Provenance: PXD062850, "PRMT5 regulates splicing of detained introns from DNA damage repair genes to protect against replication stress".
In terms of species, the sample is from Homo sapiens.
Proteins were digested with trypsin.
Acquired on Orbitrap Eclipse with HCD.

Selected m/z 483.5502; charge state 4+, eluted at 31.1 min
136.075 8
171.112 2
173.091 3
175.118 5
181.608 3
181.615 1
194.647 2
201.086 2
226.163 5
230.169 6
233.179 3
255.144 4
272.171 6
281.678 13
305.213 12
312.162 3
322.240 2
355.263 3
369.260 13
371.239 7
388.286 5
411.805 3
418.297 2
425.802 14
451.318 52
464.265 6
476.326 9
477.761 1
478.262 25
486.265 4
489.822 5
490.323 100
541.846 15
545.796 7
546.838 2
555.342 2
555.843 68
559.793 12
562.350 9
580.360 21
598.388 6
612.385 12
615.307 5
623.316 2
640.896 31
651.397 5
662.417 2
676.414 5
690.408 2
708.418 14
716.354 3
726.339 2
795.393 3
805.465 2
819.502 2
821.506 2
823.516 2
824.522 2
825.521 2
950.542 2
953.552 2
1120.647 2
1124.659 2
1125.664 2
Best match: [TMTpro]-K[TMTpro]LEMLGAEK[TMTpro] (0.99)
Modified residues: a TMTpro tag on the N-terminus, a TMTpro tag on K1 and a TMTpro tag on K9 | Calculated monoisotopic mass: 1930.1743 Da | Error: -1.3 ppm | Explained intensity: 67% | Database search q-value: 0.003 | Protein: Mediator of RNA polymerase II transcription subunit 20 (MED20, Q9H944) | Residues: 27-35 | Species: Homo sapiens | Residues whose order the peaks leave open: none
Peak labels:
451.318 → y1
226.163 → y1(2+)
580.360 → y2
651.397 → y3
708.418 → y4
821.506 → y5
369.260 → b1(2+)
425.802 → b2(2+)
490.323 → b3(2+)
555.843 → b4(2+)
612.385 → b5(2+)
640.896 → b6(2+)
676.414 → b7(2+)
562.350 → y2-H2O
281.678 → y2-H2O(2+)
690.408 → y4-H2O
546.838 → b4-H2O(2+)
171.112 → internal-LG
173.091 → internal-AE-CO
201.086 → internal-AE
305.213 → intact tag